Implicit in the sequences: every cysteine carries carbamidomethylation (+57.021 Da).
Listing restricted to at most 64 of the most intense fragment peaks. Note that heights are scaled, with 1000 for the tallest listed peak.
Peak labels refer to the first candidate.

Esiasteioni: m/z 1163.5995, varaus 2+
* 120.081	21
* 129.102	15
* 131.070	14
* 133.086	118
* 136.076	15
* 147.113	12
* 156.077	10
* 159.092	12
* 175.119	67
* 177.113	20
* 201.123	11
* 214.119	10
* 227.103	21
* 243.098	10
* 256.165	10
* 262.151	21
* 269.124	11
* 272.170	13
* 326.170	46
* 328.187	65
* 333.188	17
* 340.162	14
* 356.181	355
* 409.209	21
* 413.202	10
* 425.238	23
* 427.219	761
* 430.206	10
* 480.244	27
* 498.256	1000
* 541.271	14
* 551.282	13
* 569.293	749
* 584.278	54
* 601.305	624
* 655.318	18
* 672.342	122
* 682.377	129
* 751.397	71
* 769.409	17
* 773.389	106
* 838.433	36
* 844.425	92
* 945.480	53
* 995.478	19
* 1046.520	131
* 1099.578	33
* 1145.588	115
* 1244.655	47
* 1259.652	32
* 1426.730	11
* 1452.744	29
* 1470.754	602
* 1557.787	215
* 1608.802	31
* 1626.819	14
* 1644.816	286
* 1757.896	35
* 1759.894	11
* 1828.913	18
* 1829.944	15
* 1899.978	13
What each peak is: {"175.119": "y1 +R", "262.151": "y2 +S", "333.188": "y3 +A", "601.305": "y6 +PGN", "672.342": "y7 +A", "773.389": "y8 +T", "844.425": "y9 +A", "945.480": "y10 +T", "1046.520": "y11 +T", "1145.588": "y12 +V", "1244.655": "y13 +V", "1470.754": "y15 +PE", "1557.787": "y16 +S", "1644.816": "y17 +S", "1757.896": "y18 +L", "1899.978": "y20 +AA", "243.098": "b2 +[Formyl]-VD", "356.181": "b3 +L", "427.219": "b4 +A", "498.256": "b5 +A", "569.293": "b6 +A", "682.377": "b7 +L", "769.409": "b8 +S", "430.206": "y4-NH3", "584.278": "y6-NH3", "655.318": "y7-NH3", "1452.744": "y15-H2O", "1626.819": "y17-H2O", "409.209": "b4-H2O", "480.244": "b5-H2O", "551.282": "b6-H2O", "751.397": "b8-H2O", "838.433": "b9-H2O", "328.187": "a3", "201.123": "int(LS)", "214.119": "int(AAA)", "227.103": "int(PE)", "256.165": "int(LAA)", "269.124": "int(PGN)", "326.170": "int(PEV)", "340.162": "int(APGN)", "413.202": "int(SPEV)", "425.238": "int(PEVV)"}
Leading candidate: [Formyl]-VDLAAALSSPEVVTTATAPGNASR (90%)
PTMs: formylation on the N-terminus; Chemical formula: C98H164N28O37; Precursor mass error: +1.4 ppm; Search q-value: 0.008

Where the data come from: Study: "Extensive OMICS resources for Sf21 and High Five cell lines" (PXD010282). Species in the dataset: Spodoptera frugiperda and Trichoplusia ni. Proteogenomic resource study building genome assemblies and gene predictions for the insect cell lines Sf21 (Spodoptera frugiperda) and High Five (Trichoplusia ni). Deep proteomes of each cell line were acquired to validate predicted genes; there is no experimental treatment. Sample details: strain: Sf21; material: cells; extract: tryptic peptides, high pH reversed-phase prefractionated; method: MaxQuant Andromeda peak list, HCD FTMS. Digest: trypsin. Peaks come from MaxQuant's processed lists, in which most multiply charged fragments are given as 1+.